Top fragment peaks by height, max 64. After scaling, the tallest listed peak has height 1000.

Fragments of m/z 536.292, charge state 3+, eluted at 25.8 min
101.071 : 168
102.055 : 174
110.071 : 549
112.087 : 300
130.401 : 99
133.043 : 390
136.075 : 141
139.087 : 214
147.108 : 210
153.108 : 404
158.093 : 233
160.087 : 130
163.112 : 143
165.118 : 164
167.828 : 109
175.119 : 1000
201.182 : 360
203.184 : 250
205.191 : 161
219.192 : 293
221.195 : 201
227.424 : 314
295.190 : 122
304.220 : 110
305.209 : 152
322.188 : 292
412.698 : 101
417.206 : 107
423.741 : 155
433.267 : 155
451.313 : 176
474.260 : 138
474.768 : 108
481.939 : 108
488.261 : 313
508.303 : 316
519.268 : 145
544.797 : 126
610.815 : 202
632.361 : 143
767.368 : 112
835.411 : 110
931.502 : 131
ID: (itraq8)-QRQEELC(cam)LAR, 0.99
Formula: C59[13C]7H115N22[15N]O21S | Calculated monoisotopic mass: 1605.8564 Da | Intensity explained: 37% | Bonds covered: 6 of 9 | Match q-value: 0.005
What each peak is:
101.071: imm. Q
102.055: imm. E
112.087: imm. R-NH3
133.043: imm. C(cam)
158.093: y1-NH3
175.119: y1
295.190: b2++
423.741: b4++
433.267: b1
488.261: b5++
519.268: y4
544.797: b6++
632.361: y5

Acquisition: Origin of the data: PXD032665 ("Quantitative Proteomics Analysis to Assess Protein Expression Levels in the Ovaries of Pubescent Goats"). The sample under study is from Capra hircus. Conditions of this sample: strain: Anhui white goat; material: ovary; itraq mix: prepubertal and pubertal ovaries. Proteolytic enzyme: trypsin. Mass spectrometer: Q Exactive HF.